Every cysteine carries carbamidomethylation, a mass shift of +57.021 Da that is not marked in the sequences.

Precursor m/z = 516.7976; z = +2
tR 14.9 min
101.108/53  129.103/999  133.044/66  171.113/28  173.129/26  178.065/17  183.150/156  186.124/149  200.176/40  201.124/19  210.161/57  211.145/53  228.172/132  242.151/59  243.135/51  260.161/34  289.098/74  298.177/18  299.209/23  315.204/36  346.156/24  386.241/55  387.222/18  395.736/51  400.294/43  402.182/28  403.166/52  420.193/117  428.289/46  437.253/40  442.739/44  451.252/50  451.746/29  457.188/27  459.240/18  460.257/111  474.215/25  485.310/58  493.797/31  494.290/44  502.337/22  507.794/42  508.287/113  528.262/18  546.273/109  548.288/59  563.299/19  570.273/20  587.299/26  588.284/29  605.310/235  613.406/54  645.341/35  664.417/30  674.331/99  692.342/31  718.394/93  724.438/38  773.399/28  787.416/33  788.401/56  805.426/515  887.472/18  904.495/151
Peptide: KVSLGKCQL
Posterior probability: 99%
Error: +0.9 ppm; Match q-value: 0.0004; Protein: Uromodulin (UMOD, P07911); Residues: 341-349; Organism: Homo sapiens; Order taken from the database: none
Ion assignments: 101.108 is a1, 133.044 is immonium C(cam), 171.113 is int LG, 173.129 is int SL-CO, 186.124 is int GK, 200.176 is a2, 201.124 is int SL, 210.161 is b2-H2O, 211.145 is b2-NH3, 228.172 is b2, 242.151 is y2-H2O, 243.135 is y2-NH3, 260.161 is y2, 289.098 is int CQ, 298.177 is b3-NH3, 299.209 is int LGK, 315.204 is b3, 346.156 is int GKC, 386.241 is int SLGK, 387.222 is b7²⁺, 400.294 is a4, 402.182 is y3-H2O, 403.166 is y3-NH3, 420.193 is y3, 428.289 is b4, 442.739 is b8-NH3²⁺, 451.252 is b8²⁺, 459.240 is int LGKC, 474.215 is int GKCQ, 485.310 is b5, 507.794 is prec-H2O²⁺, 508.287 is prec-NH3²⁺, 548.288 is y4, 588.284 is y5-NH3, 605.310 is y5, 613.406 is b6, 718.394 is y6, 787.416 is y7-H2O, 788.401 is y7-NH3, 805.426 is y7, 887.472 is y8-NH3, 904.495 is y8

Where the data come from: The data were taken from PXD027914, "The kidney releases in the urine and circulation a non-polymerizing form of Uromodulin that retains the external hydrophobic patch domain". Organism of origin: Homo sapiens. Experimental condition: method: Orbitrap Fusion Lumos, chymotrypsin digest, EThcD. Peptides were generated by digestion with chymotrypsin. The peptide ions were fragmented by HCD.